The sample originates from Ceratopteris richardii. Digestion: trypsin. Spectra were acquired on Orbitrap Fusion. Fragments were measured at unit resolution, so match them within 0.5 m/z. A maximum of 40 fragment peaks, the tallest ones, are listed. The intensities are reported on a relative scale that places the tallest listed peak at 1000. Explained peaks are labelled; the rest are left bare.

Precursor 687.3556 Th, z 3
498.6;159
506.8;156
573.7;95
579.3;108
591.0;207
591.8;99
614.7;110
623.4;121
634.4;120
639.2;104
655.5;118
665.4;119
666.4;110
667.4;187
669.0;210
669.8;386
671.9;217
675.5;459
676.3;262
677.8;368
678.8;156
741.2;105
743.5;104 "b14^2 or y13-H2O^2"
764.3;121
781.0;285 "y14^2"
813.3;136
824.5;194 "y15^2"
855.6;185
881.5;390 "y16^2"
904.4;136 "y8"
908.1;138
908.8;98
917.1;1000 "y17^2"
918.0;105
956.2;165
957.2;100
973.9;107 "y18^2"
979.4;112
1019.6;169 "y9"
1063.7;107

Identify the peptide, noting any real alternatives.
LNANSGENKLDTIDESVLK
Probability correct: 0.99

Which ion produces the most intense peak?
The signal at m/z 917.1 corresponds to y17^2, namely the last 17 residues (ANSGENKLDTIDESVLK), charge 2+.